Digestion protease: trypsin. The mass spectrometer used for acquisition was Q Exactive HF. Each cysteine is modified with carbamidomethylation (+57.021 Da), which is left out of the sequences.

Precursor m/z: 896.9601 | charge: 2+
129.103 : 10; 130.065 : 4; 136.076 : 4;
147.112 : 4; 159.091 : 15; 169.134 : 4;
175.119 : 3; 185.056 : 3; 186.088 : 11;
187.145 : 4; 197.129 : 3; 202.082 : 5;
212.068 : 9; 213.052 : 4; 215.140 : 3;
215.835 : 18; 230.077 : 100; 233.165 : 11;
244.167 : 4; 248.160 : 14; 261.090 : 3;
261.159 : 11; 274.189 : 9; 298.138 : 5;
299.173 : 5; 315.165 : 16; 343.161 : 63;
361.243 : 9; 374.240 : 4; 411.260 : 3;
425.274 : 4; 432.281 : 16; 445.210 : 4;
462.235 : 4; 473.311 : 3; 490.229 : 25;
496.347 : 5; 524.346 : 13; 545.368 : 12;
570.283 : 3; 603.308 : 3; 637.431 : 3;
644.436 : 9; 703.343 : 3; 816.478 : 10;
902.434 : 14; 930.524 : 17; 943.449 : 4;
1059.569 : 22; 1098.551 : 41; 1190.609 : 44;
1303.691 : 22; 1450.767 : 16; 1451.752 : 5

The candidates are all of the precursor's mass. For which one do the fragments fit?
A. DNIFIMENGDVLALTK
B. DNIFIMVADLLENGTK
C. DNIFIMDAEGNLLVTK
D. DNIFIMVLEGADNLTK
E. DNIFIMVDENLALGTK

Answer: A, DNIFIMENGDVLALTK.

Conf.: high
Fragment annotation: 129.103: y1-18 | 147.112: y1 | 187.145: internal-LT-28 | 197.129: internal-LT-18 | 202.082: a2 | 212.068: b2-18 | 213.052: b2-17 | 215.140: internal-LT | 230.077: b2 | 233.165: internal-IF-28 | 248.160: y2 | 261.090: internal-ME | 261.159: internal-IF | 315.165: a3 | 343.161: b3 | 361.243: y3 | 432.281: y4 | 462.235: a4 | 490.229: b4 | 545.368: y5 | 603.308: b5 | 644.436: y6 | 816.478: y8 | 930.524: y9 | 1059.569: y10 | 1190.609: y11 | 1303.691: y12 | 1450.767: y13